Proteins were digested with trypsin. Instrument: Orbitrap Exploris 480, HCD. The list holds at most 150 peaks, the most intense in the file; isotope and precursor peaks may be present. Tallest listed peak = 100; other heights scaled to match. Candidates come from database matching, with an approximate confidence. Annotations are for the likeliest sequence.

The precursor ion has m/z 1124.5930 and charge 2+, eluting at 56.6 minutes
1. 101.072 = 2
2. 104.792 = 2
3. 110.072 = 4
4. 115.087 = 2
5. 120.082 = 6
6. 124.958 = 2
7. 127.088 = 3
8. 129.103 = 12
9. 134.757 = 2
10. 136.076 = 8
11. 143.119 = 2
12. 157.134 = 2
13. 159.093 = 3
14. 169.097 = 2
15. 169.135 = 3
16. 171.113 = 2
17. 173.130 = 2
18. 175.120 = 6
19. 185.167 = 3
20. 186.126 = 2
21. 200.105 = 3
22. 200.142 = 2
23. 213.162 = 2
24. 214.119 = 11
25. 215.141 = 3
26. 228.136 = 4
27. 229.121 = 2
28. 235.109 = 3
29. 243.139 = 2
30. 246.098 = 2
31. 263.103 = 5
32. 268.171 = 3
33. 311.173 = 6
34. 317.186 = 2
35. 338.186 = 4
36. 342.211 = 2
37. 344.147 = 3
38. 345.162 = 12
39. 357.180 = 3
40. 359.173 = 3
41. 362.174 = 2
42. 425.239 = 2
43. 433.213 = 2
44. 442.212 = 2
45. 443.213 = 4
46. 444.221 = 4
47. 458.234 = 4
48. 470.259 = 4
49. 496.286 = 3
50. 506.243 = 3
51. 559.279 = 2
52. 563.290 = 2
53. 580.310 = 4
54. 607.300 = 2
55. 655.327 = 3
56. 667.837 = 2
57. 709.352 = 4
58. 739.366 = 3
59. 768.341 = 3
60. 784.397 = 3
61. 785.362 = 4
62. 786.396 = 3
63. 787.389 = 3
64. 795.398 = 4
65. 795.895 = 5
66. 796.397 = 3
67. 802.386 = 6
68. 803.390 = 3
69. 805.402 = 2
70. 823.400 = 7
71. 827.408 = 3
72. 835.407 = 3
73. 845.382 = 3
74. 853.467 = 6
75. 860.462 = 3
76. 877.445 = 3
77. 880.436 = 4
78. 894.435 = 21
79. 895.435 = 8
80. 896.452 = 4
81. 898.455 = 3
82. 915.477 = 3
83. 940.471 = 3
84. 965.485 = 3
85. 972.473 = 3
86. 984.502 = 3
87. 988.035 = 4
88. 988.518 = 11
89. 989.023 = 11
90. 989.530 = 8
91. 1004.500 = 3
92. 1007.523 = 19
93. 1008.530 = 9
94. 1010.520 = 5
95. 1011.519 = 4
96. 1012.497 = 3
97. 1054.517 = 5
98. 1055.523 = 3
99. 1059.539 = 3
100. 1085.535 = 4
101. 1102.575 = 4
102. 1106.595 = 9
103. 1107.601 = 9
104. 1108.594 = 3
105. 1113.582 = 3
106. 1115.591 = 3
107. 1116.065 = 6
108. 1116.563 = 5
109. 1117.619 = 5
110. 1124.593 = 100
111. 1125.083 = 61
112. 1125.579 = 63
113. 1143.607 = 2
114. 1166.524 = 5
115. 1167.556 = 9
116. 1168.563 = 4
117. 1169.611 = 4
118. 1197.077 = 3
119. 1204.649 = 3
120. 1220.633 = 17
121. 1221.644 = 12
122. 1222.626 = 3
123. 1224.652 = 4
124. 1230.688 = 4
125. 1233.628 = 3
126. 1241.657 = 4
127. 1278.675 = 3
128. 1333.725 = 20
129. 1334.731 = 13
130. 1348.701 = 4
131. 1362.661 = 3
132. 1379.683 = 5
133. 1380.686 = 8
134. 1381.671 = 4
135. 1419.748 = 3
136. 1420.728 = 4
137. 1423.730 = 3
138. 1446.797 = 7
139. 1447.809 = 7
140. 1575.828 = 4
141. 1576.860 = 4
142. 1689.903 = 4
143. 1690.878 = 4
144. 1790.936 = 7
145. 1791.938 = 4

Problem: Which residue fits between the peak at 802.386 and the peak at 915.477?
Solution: A gap of 113.091 fits leucine or isoleucine (L/I), residue mass 113.084.

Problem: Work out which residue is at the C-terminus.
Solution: Tyrosine, i.e. Y.

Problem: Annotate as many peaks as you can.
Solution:
  338.186 y2
  580.310 y4
  709.352 y5
  823.400 y6
  894.435 y7
  1007.523 y8
  1106.595 y9
  1220.633 y10
  1333.725 y11
  1446.797 y12
  1575.828 y13
  1689.903 y14
  1790.936 y15
  214.119 b2
  345.162 b3
  802.386 b7
  915.477 b8
  1241.657 b11
  563.290 y4-17
  805.402 y6-18
  655.327 b6-18
  785.362 b7-17
  898.455 b8-17
  1010.520 b9-18
  1224.652 b11-17
  186.126 a2
  1115.591 precursor-18^2
  1116.065 precursor-17^2
  1124.593 precursor^2
  357.180 internal-NEI
  136.076 imm. Y
  803.390 b7 13C
  895.435 y7 13C
  1008.530 y8 13C
  1011.519 b9-18 13C
  1107.601 y9 13C
  1116.563 precursor-17^2 13C
  1221.644 y10 13C
  1334.731 y11 13C
  1447.809 y12 13C
  1791.938 y15 13C

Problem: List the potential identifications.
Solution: VNMLTNEILNVIANELERY (confidence 99%)